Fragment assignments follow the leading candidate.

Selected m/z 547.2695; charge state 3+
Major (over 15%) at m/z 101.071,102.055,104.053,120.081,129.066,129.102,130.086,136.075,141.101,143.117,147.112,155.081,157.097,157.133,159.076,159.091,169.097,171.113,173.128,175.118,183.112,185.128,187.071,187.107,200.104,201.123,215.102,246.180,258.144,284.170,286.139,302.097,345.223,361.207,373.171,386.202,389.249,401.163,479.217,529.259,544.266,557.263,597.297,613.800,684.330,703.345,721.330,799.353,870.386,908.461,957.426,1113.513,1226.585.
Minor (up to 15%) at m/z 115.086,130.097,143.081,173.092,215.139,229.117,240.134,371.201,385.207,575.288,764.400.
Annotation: 147.112 -> y1; 284.170 -> y2; 371.201 -> y3; 597.297 -> y5; 684.330 -> y6; 799.353 -> y7; 870.386 -> y8; 957.426 -> y9; 479.217 -> y9++; 1113.513 -> y11; 557.263 -> y11++; 1226.585 -> y12; 613.800 -> y12++; 129.066 -> b2; 200.104 -> b3; 129.102 -> y1-H2O; 130.086 -> y1-NH3; 101.071 -> a2; 240.134 -> internal VSA-H2O; 258.144 -> internal VSA; 286.139 -> internal AN[+0.9840]V; 373.171 -> internal VSAD; 385.207 -> internal N[+0.9840]VIG; 401.163 -> internal SPES; 102.055 -> immonium E
Ranking:
1) AGAN[+0.9840]VIGVSADSPESHK (95%)
Formula: C68H110N20O27
Precursor mass error: +1.1 ppm
Share of listed intensity explained: 49%
Backbone bonds with an ion: 12 of 16

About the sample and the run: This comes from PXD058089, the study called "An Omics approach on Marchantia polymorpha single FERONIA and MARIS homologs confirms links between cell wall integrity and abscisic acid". Source organism: Marchantia polymorpha. Digestion enzyme: trypsin. Instrument = Q Exactive Plus; fragmentation = HCD.